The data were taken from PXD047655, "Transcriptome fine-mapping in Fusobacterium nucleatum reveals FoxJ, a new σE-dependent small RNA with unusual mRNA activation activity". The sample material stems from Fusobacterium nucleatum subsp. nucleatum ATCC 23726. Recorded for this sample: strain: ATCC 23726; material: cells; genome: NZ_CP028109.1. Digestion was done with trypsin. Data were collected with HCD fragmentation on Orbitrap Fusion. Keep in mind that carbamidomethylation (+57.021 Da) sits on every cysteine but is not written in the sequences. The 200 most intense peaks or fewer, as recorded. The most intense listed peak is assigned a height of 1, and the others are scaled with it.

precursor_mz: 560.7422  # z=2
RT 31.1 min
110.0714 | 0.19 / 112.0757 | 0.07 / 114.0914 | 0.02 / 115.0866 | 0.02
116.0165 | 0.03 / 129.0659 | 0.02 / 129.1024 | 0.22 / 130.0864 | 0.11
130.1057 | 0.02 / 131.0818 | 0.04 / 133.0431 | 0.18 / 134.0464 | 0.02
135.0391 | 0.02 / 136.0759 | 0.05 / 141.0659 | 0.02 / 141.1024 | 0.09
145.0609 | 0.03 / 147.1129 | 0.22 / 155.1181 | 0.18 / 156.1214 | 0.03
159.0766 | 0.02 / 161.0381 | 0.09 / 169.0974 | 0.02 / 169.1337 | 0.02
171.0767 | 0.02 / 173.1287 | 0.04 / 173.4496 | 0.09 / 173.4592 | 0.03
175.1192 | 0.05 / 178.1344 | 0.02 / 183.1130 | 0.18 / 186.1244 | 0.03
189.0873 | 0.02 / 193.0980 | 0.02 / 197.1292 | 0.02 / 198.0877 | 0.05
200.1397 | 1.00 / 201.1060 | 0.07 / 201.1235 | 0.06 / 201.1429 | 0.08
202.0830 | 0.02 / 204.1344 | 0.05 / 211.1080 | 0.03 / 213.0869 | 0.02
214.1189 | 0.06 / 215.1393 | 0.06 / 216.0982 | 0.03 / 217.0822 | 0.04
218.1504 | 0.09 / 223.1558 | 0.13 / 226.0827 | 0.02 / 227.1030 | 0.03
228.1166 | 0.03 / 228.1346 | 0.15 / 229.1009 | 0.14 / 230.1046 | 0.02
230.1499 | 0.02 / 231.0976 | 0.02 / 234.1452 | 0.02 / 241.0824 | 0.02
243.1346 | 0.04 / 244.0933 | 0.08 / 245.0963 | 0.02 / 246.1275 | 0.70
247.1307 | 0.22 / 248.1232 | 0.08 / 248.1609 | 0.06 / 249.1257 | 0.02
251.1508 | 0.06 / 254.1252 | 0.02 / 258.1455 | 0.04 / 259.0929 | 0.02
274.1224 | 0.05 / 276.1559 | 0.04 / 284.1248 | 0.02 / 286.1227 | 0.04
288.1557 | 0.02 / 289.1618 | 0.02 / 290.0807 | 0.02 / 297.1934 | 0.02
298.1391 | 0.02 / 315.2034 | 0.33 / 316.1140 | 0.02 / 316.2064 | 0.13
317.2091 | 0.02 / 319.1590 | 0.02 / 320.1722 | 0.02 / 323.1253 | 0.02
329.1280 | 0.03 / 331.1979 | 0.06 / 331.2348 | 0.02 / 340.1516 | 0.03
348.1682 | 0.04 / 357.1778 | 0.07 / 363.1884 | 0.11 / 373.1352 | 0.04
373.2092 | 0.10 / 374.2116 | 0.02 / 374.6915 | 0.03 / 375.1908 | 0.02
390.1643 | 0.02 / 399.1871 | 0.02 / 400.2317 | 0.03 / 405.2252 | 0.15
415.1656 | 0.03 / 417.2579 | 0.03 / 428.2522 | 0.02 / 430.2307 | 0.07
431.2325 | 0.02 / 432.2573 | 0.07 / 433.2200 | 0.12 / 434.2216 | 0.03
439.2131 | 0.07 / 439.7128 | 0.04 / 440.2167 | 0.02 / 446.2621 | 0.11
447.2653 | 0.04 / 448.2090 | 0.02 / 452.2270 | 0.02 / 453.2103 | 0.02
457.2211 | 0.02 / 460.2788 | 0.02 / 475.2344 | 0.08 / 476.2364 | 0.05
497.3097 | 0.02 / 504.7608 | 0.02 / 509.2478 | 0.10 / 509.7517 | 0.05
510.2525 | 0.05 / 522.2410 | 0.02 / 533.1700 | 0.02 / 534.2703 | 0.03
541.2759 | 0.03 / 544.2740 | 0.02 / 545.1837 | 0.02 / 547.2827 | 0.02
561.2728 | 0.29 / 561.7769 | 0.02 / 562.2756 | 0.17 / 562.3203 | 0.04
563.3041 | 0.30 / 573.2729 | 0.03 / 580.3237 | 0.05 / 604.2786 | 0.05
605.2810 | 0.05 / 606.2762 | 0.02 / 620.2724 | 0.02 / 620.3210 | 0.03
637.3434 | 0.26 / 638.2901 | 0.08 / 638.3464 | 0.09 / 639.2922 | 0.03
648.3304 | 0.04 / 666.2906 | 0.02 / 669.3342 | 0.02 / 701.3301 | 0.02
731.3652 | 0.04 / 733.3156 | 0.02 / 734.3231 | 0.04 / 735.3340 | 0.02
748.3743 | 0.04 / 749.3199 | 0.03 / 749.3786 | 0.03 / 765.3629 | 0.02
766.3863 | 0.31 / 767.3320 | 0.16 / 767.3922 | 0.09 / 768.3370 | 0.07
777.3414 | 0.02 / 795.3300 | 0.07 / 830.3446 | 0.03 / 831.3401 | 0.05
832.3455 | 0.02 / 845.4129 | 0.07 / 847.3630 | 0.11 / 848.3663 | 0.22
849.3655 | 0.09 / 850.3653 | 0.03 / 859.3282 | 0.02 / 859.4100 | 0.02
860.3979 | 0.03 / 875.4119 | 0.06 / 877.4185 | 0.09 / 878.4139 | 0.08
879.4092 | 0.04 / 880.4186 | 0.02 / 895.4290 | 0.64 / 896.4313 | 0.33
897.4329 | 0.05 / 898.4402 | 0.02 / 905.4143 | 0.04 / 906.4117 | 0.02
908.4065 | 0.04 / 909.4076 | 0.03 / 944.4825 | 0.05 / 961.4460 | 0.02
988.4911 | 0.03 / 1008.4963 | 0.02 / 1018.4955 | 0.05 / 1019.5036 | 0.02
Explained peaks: y1 at 147.1129 | y2 at 218.1504 | y3 at 315.2034 | y4 at 475.2344 | y5 at 604.2786 | y6 at 733.3156 | y7 at 847.3630 | b2 at 274.1224 | y1-H2O at 129.1024 | y1-NH3 at 130.0864 | y2-H2O at 200.1397 | y2-NH3 at 201.1235 | y3-H2O at 297.1934 | y4-H2O at 457.2211 | y7-NH3 at 830.3446 | a1 at 133.0431 | a2 at 246.1275 | internal CPA at 329.1280 | internal INE at 357.1778 | internal NEE at 373.1352 | internal NEEC at 533.1700 | y1-H2O iso1 at 130.1057 | a1 iso1 at 134.0464 | y2-H2O iso1 at 201.1429 | a2 iso1 at 247.1307 | y3 iso1 at 316.2064 | y3 iso2 at 317.2091 | y4 iso1 at 476.2364
Candidate: CINEECPAK
Estimated probability: 0.99
Runners-up: n/a
Mods: only the fixed ones | Chemical formula: C44H73N13O17S2 | Matched intensity: 29% | Cleavages seen: 7 of 8 | Organism: Fusobacterium nucleatum | Neutral mass: 1119.470 Da | Residues the ladder does not order: C1-I2